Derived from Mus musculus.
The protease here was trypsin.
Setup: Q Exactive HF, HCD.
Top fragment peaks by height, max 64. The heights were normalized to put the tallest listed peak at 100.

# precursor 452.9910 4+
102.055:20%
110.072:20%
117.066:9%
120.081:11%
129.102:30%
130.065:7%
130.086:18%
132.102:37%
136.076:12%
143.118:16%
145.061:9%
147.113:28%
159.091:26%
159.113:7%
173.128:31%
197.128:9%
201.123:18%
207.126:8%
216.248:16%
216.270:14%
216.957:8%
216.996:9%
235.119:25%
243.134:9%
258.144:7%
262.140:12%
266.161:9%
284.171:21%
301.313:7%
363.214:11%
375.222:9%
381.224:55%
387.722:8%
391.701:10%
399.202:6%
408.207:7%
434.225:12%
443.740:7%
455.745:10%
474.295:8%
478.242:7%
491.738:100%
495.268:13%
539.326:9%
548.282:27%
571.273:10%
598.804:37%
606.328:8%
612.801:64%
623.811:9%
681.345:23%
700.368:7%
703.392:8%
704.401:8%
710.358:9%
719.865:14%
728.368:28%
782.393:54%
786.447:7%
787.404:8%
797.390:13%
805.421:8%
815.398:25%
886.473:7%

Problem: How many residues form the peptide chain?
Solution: The peptide is 16 residues long.

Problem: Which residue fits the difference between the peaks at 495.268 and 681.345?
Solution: For a gap of 186.077, the match is tryptophan (W), with residue mass 186.079.

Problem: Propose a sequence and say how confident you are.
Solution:
1) LSGIERANSVTWNPHK - 0.99

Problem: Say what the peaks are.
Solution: imm(E) (102.055); imm(H) (110.072); y1-H2O (129.102); y1-NH3 (130.086); y1 (147.113); imm(W) (159.091); a2 (173.128); b2 (201.123); b3 (258.144); y2-H2O (266.161); y2 (284.171); y3-H2O (363.214); y3 (381.224); y6++ (391.701); b9-H2O++ (455.745); y4-NH3 (478.242); y4 (495.268); y5 (681.345); y12++ (719.865); y6 (782.393)